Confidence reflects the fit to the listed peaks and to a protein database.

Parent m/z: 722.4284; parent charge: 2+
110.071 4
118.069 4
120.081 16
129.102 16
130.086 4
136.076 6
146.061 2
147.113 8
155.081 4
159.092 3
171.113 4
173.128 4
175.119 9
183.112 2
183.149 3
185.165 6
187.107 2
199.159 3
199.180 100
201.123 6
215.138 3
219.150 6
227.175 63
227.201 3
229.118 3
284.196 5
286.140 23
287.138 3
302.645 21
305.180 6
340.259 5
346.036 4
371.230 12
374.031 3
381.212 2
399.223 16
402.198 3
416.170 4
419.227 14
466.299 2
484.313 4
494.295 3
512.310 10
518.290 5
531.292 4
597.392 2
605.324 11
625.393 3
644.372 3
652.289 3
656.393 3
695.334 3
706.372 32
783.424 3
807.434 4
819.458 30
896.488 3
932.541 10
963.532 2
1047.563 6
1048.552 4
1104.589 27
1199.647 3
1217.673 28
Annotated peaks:
| m/z | ion |
|---|---|
| 147.113 | y1 |
| 305.180 | y3 |
| 419.227 | y4 |
| 518.290 | y5 |
| 605.324 | y6 |
| 706.372 | y7 |
| 819.458 | y8 |
| 932.541 | y9 |
| 1047.563 | y10 |
| 1104.589 | y11 |
| 1217.673 | y12 |
| 227.175 | b2 |
| 340.259 | b3 |
| 512.310 | b5 |
| 625.393 | b6 |
| 129.102 | y1-H2O |
| 130.086 | y1-NH3 |
| 402.198 | y4-NH3 |
| 1199.647 | y12-H2O |
| 494.295 | b5-H2O |
| 199.180 | a2 |
| 484.313 | a5 |
| 171.113 | internal-LG |
| 187.107 | internal-SV |
| 201.123 | internal-DI-CO |
| 215.138 | internal-IT |
| 229.118 | internal-DI |
| 284.196 | internal-ILG |
| 286.140 | internal-LGD |
| 399.223 | internal-ILGD |
Candidates:
* LILGDIITSVNGTK, probability 0.99
Monoisotopic mass: 1442.8344 Da; Intensity explained: 74%; Bond coverage: 11 of 13; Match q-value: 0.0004; Source protein: PDZ domain-containing protein (LOC100824173, I1HG88); Measured neutral mass: 1442.842 Da; Order taken from the database: G12-T13

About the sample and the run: The sample analysed here came from Brachypodium distachyon. The study looks for proteins that interact with the Brachypodium distachyon Regulator of Stress and Flowering protein (BdRFS) in healthy leaf tissue. An N-terminally His-SUMO-tagged BdRFS, truncated by its first 45 residues to make it soluble, was used as bait for co-immunoprecipitation, and the eluted proteins were identified by LC-MS/MS. Enzyme used for proteolysis: trypsin. Fragment spectra were generated by HCD and measured on Q Exactive HF.